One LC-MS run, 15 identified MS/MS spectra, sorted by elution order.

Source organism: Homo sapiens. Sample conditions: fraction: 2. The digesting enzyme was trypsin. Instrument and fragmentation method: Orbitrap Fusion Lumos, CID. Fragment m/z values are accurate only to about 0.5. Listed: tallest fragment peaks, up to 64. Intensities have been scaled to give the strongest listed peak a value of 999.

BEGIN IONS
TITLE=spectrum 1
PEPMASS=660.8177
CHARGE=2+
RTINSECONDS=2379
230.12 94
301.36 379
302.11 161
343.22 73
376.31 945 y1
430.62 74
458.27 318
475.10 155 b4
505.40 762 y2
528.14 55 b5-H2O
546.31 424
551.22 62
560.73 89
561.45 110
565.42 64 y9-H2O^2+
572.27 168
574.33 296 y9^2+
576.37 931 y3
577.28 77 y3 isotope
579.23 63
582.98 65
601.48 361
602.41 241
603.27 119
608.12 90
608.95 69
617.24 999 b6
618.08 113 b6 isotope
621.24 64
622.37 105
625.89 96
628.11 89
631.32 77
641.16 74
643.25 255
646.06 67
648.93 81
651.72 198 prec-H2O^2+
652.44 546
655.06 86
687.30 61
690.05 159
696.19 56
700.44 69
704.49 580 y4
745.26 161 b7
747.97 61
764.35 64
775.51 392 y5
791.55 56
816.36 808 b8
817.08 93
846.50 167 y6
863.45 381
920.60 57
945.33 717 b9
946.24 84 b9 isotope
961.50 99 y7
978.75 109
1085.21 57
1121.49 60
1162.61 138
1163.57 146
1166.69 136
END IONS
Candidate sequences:
#1 [+42.0106]-MGEDAAQAEK[+229.1629], 0.99
Chemical formula: C51[13C]4H90N13[15N]O21S; Theoretical neutral mass: 1319.6230 Da; Explained intensity: 55%; Bonds covered: 8 of 9; Precursor neutral mass: 1319.621 Da

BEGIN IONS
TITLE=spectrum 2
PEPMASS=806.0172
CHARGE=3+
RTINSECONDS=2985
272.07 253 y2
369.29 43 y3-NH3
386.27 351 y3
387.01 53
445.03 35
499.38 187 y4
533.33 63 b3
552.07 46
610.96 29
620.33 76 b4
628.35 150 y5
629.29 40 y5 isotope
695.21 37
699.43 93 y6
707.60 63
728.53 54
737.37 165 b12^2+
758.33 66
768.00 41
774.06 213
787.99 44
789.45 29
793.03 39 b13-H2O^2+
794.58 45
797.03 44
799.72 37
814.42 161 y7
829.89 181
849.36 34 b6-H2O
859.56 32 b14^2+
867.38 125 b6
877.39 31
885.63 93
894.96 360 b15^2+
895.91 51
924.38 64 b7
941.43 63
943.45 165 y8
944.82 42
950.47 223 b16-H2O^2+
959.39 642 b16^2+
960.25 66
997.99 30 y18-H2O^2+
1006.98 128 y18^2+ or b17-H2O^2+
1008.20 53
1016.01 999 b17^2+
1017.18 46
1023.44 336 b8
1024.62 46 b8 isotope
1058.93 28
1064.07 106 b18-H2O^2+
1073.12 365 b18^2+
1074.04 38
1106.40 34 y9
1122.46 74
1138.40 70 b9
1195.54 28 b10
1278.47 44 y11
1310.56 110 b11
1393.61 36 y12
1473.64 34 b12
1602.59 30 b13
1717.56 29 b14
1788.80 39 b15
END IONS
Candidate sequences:
#1 [+229.1629]-SSESSC[+57.0215]GVDGDYEDAELNPR, 0.99
Chemical formula: C94[13C]4H151N26[15N]O42S; Theoretical neutral mass: 2415.0335 Da; Explained intensity: 78%; Bonds covered: 15 of 19; Precursor neutral mass: 2415.030 Da

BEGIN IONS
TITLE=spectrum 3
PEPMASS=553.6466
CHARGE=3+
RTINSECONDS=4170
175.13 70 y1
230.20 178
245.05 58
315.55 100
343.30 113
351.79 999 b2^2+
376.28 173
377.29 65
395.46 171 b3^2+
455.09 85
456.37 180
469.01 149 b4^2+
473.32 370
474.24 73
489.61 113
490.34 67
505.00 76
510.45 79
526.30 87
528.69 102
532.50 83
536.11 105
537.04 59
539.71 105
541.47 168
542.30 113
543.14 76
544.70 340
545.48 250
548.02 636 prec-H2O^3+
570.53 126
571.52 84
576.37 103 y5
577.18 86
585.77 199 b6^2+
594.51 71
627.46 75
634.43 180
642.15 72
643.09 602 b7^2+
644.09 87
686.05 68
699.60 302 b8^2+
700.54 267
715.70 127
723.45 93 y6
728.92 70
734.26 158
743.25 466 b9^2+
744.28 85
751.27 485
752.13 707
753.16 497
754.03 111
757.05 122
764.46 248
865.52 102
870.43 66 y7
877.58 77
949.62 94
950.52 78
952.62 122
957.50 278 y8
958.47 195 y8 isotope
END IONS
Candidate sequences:
#1 [+229.1629]-K[+229.1629]DSFFSNISR, 0.99
Chemical formula: C69[13C]8H121N17[15N]2O21; Theoretical neutral mass: 1657.9194 Da; Explained intensity: 37%; Bonds covered: 8 of 9; Precursor neutral mass: 1657.918 Da

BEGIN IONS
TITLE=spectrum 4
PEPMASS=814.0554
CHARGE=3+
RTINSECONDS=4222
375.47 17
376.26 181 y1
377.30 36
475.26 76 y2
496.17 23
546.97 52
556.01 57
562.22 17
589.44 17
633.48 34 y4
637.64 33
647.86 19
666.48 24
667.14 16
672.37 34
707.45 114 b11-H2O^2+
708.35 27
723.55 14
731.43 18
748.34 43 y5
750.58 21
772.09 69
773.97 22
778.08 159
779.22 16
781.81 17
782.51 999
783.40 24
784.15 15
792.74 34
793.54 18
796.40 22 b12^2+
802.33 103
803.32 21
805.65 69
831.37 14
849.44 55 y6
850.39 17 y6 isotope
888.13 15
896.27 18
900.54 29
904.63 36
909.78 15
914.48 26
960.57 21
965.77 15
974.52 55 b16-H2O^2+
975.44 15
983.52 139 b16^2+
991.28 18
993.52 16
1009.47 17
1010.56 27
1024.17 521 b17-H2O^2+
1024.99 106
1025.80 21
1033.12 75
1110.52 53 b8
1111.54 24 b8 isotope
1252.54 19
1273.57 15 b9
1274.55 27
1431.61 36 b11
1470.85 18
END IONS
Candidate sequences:
#1 [+229.1629]-FANSC[+57.0215]DSVYSAC[+57.0215]TDGTVK[+229.1629], 0.99
Chemical formula: C97[13C]8H164N24[15N]2O36S2; Theoretical neutral mass: 2439.1452 Da; Explained intensity: 35%; Bonds covered: 8 of 17; Precursor neutral mass: 2439.144 Da

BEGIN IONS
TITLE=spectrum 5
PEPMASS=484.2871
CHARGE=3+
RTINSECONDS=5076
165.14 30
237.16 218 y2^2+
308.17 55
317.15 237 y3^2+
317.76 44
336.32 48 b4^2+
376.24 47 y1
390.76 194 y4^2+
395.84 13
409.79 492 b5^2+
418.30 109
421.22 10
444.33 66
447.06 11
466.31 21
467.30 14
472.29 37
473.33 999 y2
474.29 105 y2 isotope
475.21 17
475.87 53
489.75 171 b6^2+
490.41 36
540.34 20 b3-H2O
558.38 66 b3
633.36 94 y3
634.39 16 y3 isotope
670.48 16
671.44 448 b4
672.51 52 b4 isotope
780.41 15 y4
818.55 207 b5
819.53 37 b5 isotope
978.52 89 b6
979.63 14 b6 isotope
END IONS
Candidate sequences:
#1 [+229.1629]-QSLLFC[+57.0215]PK[+229.1629], 0.99
Chemical formula: C61[13C]8H113N13[15N]2O16S; Theoretical neutral mass: 1449.8420 Da; Explained intensity: 87%; Bonds covered: 5 of 7; Precursor neutral mass: 1449.839 Da

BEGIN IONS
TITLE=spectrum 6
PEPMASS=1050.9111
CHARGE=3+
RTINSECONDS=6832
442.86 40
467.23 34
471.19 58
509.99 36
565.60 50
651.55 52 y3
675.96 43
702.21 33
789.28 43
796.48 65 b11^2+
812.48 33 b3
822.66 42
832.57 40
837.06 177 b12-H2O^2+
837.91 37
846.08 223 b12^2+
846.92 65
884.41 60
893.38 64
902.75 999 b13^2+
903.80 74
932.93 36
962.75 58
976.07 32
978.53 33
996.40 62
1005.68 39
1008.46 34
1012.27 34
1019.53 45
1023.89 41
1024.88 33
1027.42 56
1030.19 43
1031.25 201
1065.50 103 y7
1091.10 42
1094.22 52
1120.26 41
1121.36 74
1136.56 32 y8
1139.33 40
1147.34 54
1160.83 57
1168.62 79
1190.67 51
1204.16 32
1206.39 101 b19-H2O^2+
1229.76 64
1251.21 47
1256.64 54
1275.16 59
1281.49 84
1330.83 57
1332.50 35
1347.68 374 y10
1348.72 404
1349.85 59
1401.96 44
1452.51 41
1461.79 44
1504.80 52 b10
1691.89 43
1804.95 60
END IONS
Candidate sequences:
#1 [+229.1629]-K[+229.1629]QPAGNYSLSSVLPNAPDMAQFK[+229.1629], 0.90
Chemical formula: C133[13C]12H231N32[15N]3O40S; Theoretical neutral mass: 3149.7152 Da; Explained intensity: 42%; Bonds covered: 8 of 22; Precursor neutral mass: 3149.711 Da

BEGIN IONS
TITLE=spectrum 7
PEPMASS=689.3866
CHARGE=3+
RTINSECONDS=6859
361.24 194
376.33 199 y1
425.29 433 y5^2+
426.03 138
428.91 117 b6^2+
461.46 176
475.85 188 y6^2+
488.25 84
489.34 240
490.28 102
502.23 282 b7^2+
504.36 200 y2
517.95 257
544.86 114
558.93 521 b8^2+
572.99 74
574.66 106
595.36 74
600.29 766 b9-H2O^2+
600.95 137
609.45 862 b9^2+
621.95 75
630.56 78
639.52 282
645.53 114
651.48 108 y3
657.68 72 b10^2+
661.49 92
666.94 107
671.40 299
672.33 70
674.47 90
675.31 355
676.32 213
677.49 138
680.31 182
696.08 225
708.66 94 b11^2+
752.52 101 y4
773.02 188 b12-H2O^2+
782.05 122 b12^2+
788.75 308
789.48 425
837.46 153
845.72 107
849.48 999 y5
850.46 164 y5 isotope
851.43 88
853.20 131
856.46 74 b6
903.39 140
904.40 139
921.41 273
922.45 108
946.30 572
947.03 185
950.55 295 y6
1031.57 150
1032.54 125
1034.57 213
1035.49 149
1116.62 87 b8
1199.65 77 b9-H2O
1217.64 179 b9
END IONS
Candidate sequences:
#1 [+229.1629]-DHGGFLFITPTFQK[+229.1629], 0.99
Chemical formula: C93[13C]8H150N20[15N]2O24; Theoretical neutral mass: 2065.1402 Da; Explained intensity: 46%; Bonds covered: 8 of 13; Precursor neutral mass: 2065.138 Da

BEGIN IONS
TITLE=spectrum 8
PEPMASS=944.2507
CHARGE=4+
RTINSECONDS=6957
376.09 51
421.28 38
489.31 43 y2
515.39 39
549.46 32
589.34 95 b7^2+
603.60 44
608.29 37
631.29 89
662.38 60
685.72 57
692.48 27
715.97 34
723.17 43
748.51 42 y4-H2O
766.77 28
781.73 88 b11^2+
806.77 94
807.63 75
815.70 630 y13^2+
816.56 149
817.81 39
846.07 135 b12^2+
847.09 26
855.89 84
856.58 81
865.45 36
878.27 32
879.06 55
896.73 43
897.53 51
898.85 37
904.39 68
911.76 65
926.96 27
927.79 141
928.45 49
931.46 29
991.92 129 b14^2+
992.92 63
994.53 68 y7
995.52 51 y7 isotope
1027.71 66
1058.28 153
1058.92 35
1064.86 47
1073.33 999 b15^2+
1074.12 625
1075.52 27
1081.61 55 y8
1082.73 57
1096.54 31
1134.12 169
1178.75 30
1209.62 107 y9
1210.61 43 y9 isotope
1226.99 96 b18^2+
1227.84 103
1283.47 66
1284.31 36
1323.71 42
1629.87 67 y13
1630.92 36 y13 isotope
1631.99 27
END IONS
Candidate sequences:
#1 [+229.1629]-K[+229.1629]YLAGADPSTVEMC[+57.0215]YPPIIQSGGNYNLK[+229.1629], 0.99
Chemical formula: C161[13C]12H272N37[15N]3O49S2; Theoretical neutral mass: 3772.9777 Da; Explained intensity: 45%; Bonds covered: 10 of 27; Precursor neutral mass: 3772.974 Da

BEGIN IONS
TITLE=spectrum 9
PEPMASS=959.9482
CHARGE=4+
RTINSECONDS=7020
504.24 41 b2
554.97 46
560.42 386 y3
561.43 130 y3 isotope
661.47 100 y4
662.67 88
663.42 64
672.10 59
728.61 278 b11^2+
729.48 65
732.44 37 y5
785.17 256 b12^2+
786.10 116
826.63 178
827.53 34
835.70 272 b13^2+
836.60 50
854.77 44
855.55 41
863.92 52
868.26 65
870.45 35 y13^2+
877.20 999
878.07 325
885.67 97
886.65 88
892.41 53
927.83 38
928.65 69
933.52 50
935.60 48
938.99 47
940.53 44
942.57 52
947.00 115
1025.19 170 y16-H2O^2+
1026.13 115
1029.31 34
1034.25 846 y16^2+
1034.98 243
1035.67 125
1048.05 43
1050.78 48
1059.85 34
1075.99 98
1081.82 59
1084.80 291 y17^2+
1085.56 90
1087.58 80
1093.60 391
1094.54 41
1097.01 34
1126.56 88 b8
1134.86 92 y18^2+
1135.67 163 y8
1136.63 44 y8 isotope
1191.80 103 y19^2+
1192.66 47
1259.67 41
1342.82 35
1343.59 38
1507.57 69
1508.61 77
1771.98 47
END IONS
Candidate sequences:
#1 [+229.1629]-C[+57.0215]NPGFSSFSEIITTPTETC[+57.0215]DDINEC[+57.0215]ATPSK[+229.1629], 0.90
Chemical formula: C156[13C]8H256N38[15N]2O59S3; Theoretical neutral mass: 3835.7633 Da; Explained intensity: 41%; Bonds covered: 11 of 29; Precursor neutral mass: 3835.764 Da

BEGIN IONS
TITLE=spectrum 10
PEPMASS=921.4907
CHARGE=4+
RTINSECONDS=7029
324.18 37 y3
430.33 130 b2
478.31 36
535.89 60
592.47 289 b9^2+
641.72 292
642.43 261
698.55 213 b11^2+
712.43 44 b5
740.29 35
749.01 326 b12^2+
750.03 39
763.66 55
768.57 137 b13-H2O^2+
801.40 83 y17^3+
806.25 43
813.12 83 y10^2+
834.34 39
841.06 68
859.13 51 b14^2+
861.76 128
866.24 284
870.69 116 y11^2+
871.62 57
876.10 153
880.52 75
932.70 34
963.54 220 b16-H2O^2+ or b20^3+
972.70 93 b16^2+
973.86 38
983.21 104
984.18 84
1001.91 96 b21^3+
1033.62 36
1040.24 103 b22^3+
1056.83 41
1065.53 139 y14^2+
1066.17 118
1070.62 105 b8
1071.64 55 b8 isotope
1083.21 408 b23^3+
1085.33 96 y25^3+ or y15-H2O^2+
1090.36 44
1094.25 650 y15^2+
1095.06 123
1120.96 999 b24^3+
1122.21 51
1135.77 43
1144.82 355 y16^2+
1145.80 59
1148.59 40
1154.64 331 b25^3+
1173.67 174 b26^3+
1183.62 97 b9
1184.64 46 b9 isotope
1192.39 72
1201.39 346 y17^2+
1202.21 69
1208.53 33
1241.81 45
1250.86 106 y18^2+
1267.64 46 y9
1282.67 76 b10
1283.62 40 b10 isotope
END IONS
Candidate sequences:
#1 [+229.1629]-SLPGQNEDLVLTGYQVDK[+229.1629]NK[+229.1629]DDELTGF, 0.99
Chemical formula: C154[13C]12H263N36[15N]3O54; Theoretical neutral mass: 3681.9346 Da; Explained intensity: 70%; Bonds covered: 18 of 26; Precursor neutral mass: 3681.934 Da

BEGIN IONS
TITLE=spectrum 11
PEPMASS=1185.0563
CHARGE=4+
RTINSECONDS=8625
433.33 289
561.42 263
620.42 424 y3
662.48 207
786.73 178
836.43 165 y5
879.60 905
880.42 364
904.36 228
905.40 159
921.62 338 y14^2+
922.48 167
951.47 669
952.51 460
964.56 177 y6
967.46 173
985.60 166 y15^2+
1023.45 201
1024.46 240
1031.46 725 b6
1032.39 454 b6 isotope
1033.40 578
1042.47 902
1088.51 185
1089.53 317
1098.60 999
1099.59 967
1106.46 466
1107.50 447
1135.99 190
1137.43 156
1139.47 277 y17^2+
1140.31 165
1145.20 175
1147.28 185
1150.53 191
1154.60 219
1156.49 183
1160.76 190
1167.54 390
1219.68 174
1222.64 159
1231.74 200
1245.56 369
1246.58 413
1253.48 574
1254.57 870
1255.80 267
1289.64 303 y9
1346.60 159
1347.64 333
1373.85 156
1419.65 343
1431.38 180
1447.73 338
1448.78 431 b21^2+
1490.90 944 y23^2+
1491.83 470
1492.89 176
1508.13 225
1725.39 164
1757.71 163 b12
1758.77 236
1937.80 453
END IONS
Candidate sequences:
#1 [+229.1629]-M[+15.9949]AYQEYPNSQNWPEDTNFC[+57.0215]FQPEQVVDPIQTDPFK[+229.1629], 0.90
Chemical formula: C207[13C]8H308N48[15N]2O67S2; Theoretical neutral mass: 4736.1881 Da; Explained intensity: 21%; Bonds covered: 9 of 34; Precursor neutral mass: 4736.196 Da

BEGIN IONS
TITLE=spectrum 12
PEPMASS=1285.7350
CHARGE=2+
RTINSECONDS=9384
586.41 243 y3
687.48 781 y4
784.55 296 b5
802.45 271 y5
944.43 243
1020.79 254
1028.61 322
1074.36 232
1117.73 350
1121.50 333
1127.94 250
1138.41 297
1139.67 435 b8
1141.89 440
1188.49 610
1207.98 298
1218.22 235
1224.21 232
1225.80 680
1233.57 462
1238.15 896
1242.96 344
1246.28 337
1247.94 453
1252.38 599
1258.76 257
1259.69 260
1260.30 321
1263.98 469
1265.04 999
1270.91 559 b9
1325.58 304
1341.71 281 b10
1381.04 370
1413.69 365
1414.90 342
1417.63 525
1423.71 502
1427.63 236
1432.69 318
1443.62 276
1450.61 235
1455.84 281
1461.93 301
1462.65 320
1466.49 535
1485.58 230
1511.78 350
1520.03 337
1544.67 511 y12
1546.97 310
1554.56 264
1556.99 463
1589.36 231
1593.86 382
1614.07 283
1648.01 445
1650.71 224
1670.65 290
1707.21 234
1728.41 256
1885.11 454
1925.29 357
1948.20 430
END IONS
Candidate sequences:
#1 [+229.1629]-ILQEAQNLMALTNVDTPLK[+229.1629], 0.90
Chemical formula: C108[13C]8H198N26[15N]2O34S; Theoretical neutral mass: 2569.4555 Da; Explained intensity: 14%; Bonds covered: 8 of 18; Precursor neutral mass: 2569.455 Da

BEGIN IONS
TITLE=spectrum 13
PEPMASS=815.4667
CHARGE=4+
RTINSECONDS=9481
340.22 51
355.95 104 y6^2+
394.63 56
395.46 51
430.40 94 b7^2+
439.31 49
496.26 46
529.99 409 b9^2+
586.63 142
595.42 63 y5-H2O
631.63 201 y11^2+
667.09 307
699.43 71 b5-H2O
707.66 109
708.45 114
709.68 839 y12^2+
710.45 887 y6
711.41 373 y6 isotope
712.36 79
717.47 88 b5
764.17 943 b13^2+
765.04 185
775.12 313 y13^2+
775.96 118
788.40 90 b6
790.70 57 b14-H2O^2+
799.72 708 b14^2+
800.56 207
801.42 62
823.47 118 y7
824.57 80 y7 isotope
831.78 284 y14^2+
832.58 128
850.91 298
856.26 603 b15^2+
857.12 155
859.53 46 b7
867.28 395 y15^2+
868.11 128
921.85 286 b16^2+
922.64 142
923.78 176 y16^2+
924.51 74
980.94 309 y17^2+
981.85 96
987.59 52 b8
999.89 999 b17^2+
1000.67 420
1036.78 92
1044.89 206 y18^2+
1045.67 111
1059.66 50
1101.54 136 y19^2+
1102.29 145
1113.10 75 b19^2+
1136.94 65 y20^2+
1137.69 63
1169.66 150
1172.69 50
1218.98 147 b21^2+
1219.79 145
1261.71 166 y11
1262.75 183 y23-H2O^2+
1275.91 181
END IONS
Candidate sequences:
#1 [+229.1629]-TGSLEAAQALQNLALMRPELVIPPVLER, 0.99
Chemical formula: C142[13C]4H249N38[15N]O42S; Theoretical neutral mass: 3257.8373 Da; Explained intensity: 70%; Bonds covered: 16 of 27; Precursor neutral mass: 3257.838 Da

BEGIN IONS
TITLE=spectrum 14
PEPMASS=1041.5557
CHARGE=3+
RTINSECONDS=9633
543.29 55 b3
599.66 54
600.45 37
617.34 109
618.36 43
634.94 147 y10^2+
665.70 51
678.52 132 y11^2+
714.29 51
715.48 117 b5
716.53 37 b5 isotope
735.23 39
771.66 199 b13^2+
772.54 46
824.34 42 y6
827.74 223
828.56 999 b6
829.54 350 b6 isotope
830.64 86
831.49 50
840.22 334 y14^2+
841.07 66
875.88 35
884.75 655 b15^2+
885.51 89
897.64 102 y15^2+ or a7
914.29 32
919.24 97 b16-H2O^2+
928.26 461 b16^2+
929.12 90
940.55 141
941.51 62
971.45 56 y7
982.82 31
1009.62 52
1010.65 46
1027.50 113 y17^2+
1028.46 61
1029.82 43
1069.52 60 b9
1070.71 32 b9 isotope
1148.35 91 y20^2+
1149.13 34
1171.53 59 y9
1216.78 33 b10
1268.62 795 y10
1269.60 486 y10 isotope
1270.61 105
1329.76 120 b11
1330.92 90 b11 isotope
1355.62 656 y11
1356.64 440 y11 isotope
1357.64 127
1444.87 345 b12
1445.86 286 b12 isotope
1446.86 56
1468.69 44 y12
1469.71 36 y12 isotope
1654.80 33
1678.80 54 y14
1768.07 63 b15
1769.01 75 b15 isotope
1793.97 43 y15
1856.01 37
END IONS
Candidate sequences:
#1 [+229.1629]-TIVTALPGSFLDPLLSPSLM[+15.9949]EDYELR, 0.99
Chemical formula: C139[13C]4H229N30[15N]O44S; Theoretical neutral mass: 3121.6460 Da; Explained intensity: 80%; Bonds covered: 14 of 25; Precursor neutral mass: 3121.645 Da

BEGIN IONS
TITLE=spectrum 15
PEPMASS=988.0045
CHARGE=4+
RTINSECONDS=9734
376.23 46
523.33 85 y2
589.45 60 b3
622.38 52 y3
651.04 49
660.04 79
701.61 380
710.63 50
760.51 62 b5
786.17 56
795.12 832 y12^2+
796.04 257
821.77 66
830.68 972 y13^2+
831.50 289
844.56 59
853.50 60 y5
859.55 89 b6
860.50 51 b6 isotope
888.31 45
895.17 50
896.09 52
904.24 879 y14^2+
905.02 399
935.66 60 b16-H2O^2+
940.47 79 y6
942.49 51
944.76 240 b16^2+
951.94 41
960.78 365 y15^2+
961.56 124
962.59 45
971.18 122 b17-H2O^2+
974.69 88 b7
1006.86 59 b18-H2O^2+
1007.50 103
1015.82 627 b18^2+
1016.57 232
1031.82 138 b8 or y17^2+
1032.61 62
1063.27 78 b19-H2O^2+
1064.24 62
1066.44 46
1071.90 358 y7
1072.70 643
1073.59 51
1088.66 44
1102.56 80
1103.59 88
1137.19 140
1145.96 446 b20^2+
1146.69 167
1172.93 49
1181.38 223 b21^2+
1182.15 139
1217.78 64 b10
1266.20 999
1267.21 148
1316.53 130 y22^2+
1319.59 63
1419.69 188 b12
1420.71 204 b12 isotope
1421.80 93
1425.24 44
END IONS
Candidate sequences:
#1 [+229.1629]-IFVGNVDGADTTPEELAALFAPYGTVMSC[+57.0215]AVM[+15.9949]K[+229.1629], 0.99
Chemical formula: C170[13C]8H280N38[15N]2O54S3; Theoretical neutral mass: 3947.9765 Da; Explained intensity: 55%; Bonds covered: 17 of 32; Precursor neutral mass: 3947.989 Da